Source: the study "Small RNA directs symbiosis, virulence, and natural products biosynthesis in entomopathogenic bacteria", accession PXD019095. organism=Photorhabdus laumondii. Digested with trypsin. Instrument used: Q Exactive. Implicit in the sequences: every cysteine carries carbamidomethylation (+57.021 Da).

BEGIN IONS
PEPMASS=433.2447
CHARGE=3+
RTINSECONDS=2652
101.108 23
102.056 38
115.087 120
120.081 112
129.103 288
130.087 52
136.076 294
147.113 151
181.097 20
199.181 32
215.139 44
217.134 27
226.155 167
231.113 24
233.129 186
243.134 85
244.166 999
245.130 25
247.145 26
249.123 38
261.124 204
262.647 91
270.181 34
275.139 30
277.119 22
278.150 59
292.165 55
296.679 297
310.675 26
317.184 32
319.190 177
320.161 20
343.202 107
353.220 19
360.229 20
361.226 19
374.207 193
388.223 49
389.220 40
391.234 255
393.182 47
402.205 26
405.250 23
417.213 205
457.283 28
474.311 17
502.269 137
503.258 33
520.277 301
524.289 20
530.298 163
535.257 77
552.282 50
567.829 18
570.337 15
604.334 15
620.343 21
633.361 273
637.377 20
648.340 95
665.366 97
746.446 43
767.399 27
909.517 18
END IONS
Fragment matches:
m/z 101.108: immonium K
m/z 102.056: immonium E
m/z 120.081: immonium F
m/z 129.103: y1-H2O
m/z 130.087: y1-NH3
m/z 136.076: immonium Y
m/z 147.113: y1
m/z 215.139: int(IE-CO)
m/z 217.134: int(FP-CO)
m/z 226.155: y2-H2O
m/z 233.129: int(PY-CO)
m/z 243.134: int(IE)
m/z 244.166: y2
m/z 245.130: int(FP)
m/z 249.123: int(EF-CO)
m/z 261.124: int(PY)
m/z 275.139: b2-NH3
m/z 277.119: int(EF)
m/z 292.165: b2
m/z 317.184: y5^2
m/z 361.226: a3
m/z 374.207: y3-NH3
m/z 389.220: b3
m/z 391.234: y3
m/z 502.269: y4-H2O
m/z 520.277: y4
m/z 524.289: a4
m/z 535.257: b4-NH3
m/z 552.282: b4
m/z 567.829: y9^2
m/z 633.361: y5
m/z 637.377: a5
m/z 648.340: b5-NH3
m/z 665.366: b5
m/z 746.446: y6
m/z 909.517: y7
Candidate sequences: {"YKPYLIEFPK": 0.99}
Modified residues: none
Chemical formula: C66H96N12O15
Calculated monoisotopic mass: 1296.7118 Da
Precursor mass error: +0.4 ppm
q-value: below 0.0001
Protein: Deacetylase (GPY51_15930, A0A6L9JRF8)
Protein positions: 97-106
Organism: Photorhabdus laumondii
Measured neutral mass: 1296.712 Da